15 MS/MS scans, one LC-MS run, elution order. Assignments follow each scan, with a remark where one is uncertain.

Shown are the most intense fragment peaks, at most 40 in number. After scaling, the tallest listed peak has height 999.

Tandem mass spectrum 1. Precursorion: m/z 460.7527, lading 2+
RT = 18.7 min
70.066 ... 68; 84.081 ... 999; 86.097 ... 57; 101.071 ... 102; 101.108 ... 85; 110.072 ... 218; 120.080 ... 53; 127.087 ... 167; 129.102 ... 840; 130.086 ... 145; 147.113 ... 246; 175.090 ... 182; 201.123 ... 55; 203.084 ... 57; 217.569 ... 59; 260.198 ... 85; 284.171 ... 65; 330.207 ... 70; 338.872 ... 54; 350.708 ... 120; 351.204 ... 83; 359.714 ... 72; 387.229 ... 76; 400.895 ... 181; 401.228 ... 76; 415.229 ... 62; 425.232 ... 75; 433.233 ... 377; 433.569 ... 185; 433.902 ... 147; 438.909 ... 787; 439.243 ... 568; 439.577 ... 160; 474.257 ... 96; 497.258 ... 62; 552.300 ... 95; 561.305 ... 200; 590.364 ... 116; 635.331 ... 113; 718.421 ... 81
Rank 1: AMQSLKSR
Conf.: strong
Formula: C37H69N13O12S
Annotated peaks: 84.081 imm. K-NH3 | 86.097 imm. L/I | 101.071 imm. Q | 101.108 imm. K | 175.090 a2 | 203.084 b2 | 350.708 y6-H2O^2+ | 351.204 y6-NH3^2+ | 359.714 y6^2+ | 425.232 y7^2+ | 590.364 y5 | 718.421 y6

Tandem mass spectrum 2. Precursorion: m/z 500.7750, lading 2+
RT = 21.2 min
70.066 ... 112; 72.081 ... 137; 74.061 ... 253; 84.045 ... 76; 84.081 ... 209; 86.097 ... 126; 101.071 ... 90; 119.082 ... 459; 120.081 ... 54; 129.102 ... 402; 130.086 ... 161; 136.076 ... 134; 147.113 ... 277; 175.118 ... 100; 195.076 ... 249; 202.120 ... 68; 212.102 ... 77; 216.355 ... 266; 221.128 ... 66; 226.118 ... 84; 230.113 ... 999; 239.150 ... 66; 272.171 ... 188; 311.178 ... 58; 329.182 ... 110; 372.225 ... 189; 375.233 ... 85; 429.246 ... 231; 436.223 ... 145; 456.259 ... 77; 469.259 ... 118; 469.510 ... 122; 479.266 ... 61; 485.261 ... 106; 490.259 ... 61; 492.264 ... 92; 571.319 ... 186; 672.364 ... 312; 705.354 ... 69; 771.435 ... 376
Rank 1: TQVTAAGPQK
Conf.: very strong
Formula: C42H73N13O15 | Species: Mus musculus
Annotated peaks: 70.066 imm. P | 72.081 imm. V | 74.061 a1 | 84.045 imm. Q-NH3 | 84.081 imm. K-NH3 | 101.071 imm. Q | 129.102 y1-H2O | 130.086 y1-NH3 | 147.113 y1 | 202.120 a2 | 212.102 b2-H2O | 226.118 internal PQ | 230.113 b2 | 329.182 b3 | 372.225 y3 | 429.246 y4 | 492.264 precursor-NH3^2+ | 571.319 y6 | 672.364 y7 | 771.435 y8

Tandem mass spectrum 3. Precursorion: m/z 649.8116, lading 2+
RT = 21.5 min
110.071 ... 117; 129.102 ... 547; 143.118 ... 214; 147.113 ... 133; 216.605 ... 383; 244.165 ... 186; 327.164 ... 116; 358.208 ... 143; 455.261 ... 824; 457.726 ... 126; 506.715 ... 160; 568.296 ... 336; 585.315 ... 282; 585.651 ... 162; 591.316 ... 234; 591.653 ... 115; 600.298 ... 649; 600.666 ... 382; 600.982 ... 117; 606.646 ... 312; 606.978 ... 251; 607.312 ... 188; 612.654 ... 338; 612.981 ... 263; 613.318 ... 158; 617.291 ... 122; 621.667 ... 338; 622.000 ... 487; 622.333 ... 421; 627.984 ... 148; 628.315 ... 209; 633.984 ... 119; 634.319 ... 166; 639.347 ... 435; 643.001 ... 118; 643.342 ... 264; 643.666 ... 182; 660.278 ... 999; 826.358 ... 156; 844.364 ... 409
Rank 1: MRDAADPSPPNK
Conf.: strong
Formula: C53H87N17O19S | Species: Mus musculus
Annotated peaks: 129.102 y1-H2O | 147.113 y1 | 358.208 y3 | 455.261 y4 | 639.347 y6 | 660.278 b6 | 826.358 b8-H2O | 844.364 b8

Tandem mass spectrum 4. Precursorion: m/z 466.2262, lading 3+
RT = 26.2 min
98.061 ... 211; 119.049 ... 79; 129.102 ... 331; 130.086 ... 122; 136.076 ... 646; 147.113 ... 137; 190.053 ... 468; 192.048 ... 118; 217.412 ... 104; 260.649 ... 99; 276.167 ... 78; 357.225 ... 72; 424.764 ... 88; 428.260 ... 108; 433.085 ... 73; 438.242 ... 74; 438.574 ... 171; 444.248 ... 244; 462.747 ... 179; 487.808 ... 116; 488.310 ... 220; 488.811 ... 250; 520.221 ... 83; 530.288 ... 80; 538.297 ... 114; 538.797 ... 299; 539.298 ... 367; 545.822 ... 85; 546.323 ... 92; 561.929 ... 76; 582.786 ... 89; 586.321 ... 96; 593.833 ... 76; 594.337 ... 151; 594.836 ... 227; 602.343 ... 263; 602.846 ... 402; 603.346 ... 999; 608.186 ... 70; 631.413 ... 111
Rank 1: M(+15.99)DETDASSAVKVK
Conf.: strong
Formula: C56H97N15O24S | Species: Mus musculus
Annotated peaks: 129.102 y1-H2O | 130.086 y1-NH3 | 147.113 y1 | 444.248 y9-NH3^2+ | 608.186 b5 | 631.413 y6

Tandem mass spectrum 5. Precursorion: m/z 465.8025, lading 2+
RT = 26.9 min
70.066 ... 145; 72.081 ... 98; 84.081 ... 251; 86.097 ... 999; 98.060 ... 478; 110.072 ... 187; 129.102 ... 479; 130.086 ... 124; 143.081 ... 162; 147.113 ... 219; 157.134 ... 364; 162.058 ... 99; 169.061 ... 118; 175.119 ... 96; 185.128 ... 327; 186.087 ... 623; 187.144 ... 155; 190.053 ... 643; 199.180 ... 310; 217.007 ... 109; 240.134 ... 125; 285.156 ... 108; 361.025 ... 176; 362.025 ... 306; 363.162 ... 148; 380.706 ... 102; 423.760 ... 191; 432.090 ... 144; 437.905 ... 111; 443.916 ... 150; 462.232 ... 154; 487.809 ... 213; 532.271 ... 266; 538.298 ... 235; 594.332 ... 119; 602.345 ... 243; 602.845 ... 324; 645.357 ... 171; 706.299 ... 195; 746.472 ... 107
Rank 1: LAASTLKVK
Conf.: strong
Formula: C42H79N11O12 | Species: Mus musculus
Annotated peaks: 72.081 imm. V | 84.081 imm. K-NH3 | 86.097 imm. L/I | 129.102 y1-H2O | 130.086 y1-NH3 | 147.113 y1 | 157.134 a2 | 185.128 b2 | 746.472 y7

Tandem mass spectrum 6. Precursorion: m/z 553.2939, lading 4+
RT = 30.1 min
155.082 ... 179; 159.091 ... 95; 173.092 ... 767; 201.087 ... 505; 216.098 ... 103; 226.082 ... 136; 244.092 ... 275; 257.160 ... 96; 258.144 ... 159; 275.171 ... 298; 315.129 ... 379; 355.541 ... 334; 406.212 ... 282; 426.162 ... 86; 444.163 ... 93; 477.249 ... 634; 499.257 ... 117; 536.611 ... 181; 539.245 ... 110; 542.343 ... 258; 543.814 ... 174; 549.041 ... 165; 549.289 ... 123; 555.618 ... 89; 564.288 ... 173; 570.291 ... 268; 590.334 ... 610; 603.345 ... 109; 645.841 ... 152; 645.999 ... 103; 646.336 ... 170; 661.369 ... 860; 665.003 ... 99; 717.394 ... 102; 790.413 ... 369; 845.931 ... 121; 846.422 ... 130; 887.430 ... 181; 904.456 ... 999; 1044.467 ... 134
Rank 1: RRPGVQRVDEGGWNTVQGAK
Conf.: strong
Formula: C93H152N34O29 | Species: Mus musculus
Annotated peaks: 159.091 imm. W | 226.082 internal EGG-H2O | 244.092 internal EGG | 257.160 y3-H2O | 258.144 y3-NH3 | 275.171 y3 | 355.541 b9^3+ | 499.257 internal QRVD | 536.611 b14^3+ | 549.041 precursor-NH3^4+ | 549.289 precursor-NH3^4+ iso1 | 570.291 b15^3+ | 603.345 y6 | 645.841 b12-NH3^2+ | 645.999 b17^3+ | 646.336 b17^3+ iso1 | 665.003 b18^3+ | 717.394 y7 | 845.931 b15-H2O^2+ | 846.422 b15-NH3^2+ | 904.456 b16^2+
Probably co-isolated: AENEALAMQK, 2+, precursor 552.77. Ions: 201.087 b2 | 315.129 b3 | 406.212 y3 | 477.249 y4 | 590.334 y5 | 661.369 y6 | 790.413 y7

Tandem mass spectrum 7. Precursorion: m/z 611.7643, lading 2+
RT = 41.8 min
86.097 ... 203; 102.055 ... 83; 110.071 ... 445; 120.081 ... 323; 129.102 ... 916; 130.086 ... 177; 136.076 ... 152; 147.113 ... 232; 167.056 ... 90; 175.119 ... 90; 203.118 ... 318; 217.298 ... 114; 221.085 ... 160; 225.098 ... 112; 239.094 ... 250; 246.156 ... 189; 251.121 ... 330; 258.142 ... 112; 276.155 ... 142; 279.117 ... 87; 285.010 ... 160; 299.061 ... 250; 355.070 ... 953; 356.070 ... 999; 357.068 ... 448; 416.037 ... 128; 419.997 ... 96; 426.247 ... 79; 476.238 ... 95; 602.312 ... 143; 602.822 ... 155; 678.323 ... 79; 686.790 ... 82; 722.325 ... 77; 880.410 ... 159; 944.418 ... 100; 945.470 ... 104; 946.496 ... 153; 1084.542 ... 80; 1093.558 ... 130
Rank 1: FMTTAM(+15.99)YDAR
Conf.: strong
Formula: C52H79N13O17S2 | Species: Mus musculus
Annotated peaks: 120.081 imm. F | 136.076 imm. Y | 175.119 y1 | 246.156 y2 | 251.121 a2 | 279.117 b2 | 678.323 y6-CH4SO | 880.410 y8-CH4SO | 944.418 y8

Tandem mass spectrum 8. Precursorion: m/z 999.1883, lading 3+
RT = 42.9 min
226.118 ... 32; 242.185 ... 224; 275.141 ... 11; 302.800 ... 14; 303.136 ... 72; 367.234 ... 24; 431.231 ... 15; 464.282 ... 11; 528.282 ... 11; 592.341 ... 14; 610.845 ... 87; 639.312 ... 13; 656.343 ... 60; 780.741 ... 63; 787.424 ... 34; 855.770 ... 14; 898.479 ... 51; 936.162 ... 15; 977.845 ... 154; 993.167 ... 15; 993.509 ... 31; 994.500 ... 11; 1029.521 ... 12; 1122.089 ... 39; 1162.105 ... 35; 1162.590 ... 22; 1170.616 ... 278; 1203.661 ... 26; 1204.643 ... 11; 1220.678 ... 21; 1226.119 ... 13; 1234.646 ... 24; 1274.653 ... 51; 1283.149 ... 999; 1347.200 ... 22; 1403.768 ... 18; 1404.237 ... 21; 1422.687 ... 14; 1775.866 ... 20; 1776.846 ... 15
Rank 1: (+42.01)-M(+15.99)LKPQPPQQTSQPQQPPPTQQAVARR
Conf.: strong
Formula: C128H211N41O40S | Species: Mus musculus
Annotated peaks: 226.118 internal PQ | 242.185 internal LK | 275.141 a2 | 303.136 b2 | 367.234 b3-CH4SO | 431.231 b3 | 464.282 b4-CH4SO | 528.282 b4 | 592.341 b5-CH4SO | 610.845 y11^2+ | 639.312 b5-NH3 | 656.343 b5 | 787.424 y14^2+ | 898.479 y24^3+ | 993.167 precursor-H2O^3+ | 993.509 precursor-NH3^3+ | 1122.089 y20^2+ | 1162.105 y21-NH3^2+ | 1170.616 y21^2+ | 1203.661 y11-NH3 | 1220.678 y11 | 1226.119 y22-NH3^2+ | 1234.646 y22^2+ | 1274.653 y23-NH3^2+ | 1283.149 y23^2+ | 1347.200 y24^2+ | 1403.768 y25^2+ | 1422.687 b12 | 1775.866 b15

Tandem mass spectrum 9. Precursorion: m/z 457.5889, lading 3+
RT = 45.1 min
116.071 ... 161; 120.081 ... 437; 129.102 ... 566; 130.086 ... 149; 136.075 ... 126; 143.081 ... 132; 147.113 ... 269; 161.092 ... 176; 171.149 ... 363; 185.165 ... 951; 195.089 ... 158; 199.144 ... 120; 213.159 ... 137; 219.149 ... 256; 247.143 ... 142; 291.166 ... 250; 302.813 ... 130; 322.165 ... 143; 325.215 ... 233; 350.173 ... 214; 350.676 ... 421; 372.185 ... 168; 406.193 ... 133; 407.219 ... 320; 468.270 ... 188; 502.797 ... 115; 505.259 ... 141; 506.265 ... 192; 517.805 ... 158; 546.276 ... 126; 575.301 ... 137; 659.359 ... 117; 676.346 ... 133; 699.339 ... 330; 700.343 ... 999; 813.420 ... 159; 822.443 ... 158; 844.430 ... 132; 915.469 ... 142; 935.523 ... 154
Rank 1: KLPENLTLEDAK
Conf.: strong
Formula: C60H103N15O21 | Species: Mus musculus
Annotated peaks: 129.102 y1-H2O | 130.086 y1-NH3 | 147.113 y1 | 575.301 y5 | 676.346 y6

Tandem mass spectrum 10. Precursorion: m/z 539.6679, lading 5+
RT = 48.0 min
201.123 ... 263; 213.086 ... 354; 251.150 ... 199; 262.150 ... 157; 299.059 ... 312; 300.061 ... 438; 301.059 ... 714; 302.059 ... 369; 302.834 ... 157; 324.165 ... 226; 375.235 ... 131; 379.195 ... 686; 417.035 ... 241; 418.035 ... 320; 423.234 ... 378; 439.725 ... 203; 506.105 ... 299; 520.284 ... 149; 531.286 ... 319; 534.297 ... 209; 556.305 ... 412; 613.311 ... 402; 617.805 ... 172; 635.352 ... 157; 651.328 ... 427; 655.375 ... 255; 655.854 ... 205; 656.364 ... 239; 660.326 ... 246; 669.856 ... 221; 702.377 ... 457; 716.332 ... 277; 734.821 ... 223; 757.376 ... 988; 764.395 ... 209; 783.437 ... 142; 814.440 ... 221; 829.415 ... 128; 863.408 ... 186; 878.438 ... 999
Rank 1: KENALVQMADGSQAQLAM(+15.99)SHLNGHK
Conf.: weak
Alternatives: KENALVQM(+15.99)ADGSQAQLAMSHLNGHK (very weak)
Same sequence; the site is what is uncertain.
Annotated peaks for the leading candidate: 324.165 y3-NH3 | 556.305 b5 | 617.805 y11-NH3^2+ | 655.375 b6 | 783.437 b7 | 878.438 b17^2+
Probably co-isolated: SVHVPMPDPEVQER, 3+, precursor 540.60. Ions: 423.234 b4 | 520.284 b5 | 531.286 y4 | 651.328 b6 | 863.408 b8

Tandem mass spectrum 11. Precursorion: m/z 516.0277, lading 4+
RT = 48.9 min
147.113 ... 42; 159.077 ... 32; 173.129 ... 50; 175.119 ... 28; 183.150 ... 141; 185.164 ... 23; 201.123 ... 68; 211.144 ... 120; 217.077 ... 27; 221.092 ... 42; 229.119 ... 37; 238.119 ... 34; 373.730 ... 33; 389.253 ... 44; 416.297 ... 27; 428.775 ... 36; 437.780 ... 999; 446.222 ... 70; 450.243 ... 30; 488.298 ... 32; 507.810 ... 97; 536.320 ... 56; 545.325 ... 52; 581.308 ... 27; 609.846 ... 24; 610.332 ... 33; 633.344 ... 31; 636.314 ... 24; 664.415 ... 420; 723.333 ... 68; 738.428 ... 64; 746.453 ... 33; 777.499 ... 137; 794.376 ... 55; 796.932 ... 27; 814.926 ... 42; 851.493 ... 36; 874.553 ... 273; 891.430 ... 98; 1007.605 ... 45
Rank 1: YGVLPDRGIAKPASADFQR
Conf.: strong
Formula: C92H145N27O27 | Species: Mus musculus
Annotated peaks: 175.119 y1 | 221.092 b2 | 446.222 y8^2+ | 450.243 y3 | 581.308 y16^3+ | 633.344 y18^3+ | 636.314 y5 | 723.333 y6 | 794.376 y7 | 814.926 y15^2+ | 891.430 y8

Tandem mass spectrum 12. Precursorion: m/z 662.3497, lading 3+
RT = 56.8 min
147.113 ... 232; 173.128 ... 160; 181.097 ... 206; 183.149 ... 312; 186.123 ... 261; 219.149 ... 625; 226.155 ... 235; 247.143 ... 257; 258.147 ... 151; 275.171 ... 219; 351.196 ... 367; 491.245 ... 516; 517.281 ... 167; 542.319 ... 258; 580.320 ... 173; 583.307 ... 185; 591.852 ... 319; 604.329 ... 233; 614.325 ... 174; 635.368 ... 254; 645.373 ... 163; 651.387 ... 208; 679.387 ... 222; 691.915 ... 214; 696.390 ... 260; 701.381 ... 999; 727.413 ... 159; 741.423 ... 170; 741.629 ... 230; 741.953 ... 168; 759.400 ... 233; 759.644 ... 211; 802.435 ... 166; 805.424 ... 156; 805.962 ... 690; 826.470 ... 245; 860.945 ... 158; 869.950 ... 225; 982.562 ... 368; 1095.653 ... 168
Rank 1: VFEANEEALGVVLHKDSK
Conf.: strong
Formula: C88H141N23O29 | Species: Mus musculus
Annotated peaks: 147.113 y1 | 219.149 a2 | 247.143 b2 | 614.325 y5 | 727.413 y6 | 805.424 y15^2+ | 826.470 y7 | 860.945 y16-H2O^2+ | 869.950 y16^2+ | 982.562 y9 | 1095.653 y10

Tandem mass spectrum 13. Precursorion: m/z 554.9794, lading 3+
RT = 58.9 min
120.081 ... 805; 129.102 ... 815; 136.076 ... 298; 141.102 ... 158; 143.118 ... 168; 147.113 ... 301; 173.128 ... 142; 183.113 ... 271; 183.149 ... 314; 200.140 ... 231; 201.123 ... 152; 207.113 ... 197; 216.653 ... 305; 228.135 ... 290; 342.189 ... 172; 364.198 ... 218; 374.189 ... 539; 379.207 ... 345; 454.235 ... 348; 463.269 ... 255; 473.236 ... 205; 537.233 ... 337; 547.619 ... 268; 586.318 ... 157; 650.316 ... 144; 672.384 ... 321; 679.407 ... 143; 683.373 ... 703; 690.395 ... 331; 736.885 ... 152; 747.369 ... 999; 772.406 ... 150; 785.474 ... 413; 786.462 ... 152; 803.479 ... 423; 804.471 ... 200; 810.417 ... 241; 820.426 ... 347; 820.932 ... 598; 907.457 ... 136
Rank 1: LQHPLTILPIDQM(+15.99)K
Conf.: very strong
Formula: C75H127N19O21S | Species: Mus musculus
Annotated peaks: 129.102 y1-H2O | 147.113 y1 | 342.189 y6-CH4SO^2+ | 374.189 y6^2+ | 379.207 b3 | 473.236 y4-CH4SO | 537.233 y4 | 586.318 y5-CH4SO | 650.316 y5 | 672.384 b6-H2O | 683.373 y6-CH4SO | 690.395 b6 | 747.369 y6 | 785.474 b7-H2O | 803.479 b7

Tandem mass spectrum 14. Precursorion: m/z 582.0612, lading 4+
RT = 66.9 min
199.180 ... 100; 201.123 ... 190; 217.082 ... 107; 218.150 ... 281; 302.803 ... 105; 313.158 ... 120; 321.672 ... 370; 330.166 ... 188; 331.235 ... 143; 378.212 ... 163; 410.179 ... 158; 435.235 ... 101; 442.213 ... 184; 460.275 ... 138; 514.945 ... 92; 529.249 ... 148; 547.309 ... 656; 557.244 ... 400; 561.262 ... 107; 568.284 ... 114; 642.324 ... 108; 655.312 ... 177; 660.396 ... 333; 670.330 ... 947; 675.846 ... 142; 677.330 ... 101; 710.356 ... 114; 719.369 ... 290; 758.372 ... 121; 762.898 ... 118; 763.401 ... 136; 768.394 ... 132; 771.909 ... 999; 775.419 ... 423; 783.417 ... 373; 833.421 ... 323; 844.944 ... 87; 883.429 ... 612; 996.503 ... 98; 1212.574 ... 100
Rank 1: SGQHFLIPQRADSLDLSELAK
Conf.: very strong
Formula: C102H165N29O33 | Species: Mus musculus
Annotated peaks: 201.123 y2-NH3 | 217.082 internal SE | 218.150 y2 | 330.166 internal LSE | 331.235 y3 | 410.179 b4 | 460.275 y4 | 514.945 y14^3+ | 529.249 a5 | 547.309 y5 | 557.244 b5 | 568.284 internal PQRAD | 655.312 internal PQRADS | 660.396 y6 | 670.330 b6 | 675.846 b12^2+ | 710.356 b13-H2O^2+ | 719.369 b13^2+ | 762.898 y14-H2O^2+ | 763.401 y14-NH3^2+ | 771.909 y14^2+ | 775.419 y7 | 783.417 b7 | 833.421 b15^2+

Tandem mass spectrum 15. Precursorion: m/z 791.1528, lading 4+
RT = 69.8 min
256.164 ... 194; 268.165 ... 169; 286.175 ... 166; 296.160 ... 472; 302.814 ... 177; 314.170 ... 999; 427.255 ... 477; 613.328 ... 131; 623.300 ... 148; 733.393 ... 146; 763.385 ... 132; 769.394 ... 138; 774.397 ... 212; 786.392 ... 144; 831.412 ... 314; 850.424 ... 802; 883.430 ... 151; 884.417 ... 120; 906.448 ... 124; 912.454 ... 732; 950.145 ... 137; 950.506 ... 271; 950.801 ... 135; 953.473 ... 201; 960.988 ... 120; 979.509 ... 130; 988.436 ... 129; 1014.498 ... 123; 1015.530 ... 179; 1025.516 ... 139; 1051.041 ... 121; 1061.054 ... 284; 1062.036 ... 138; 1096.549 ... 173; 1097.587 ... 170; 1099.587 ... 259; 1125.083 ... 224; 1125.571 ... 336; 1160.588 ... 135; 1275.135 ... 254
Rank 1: (+42.01)-ASLLWGGDAGAAESERLNSHFSNLVHPRK
Conf.: strong
Formula: C138H213N43O43 | Species: Mus musculus
Annotated peaks: 286.175 a3 | 296.160 b3-H2O | 314.170 b3 | 427.255 b4 | 613.328 b5 | 831.412 y23^3+ | 850.424 y24^3+ | 912.454 y25^3+ | 950.145 y26^3+ | 1025.516 y17^2+ | 1061.054 y18^2+ | 1096.549 y19^2+ | 1125.083 y20^2+ | 1160.588 y21^2+ | 1275.135 y24^2+

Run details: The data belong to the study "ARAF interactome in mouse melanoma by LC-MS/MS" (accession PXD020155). Sample origin: Mus musculus. Conditions of this sample: strain: NRAS-mutated mouse melanoma cells; material: cultured melanoma cells; medium: HAM F-12 with 10% fetal bovine serum; extract: anti-ARAF immunoprecipitation, on-bead tryptic digest. Proteins were digested with trypsin. For these measurements the instrument was Q Exactive HF-X and fragmentation was done by HCD.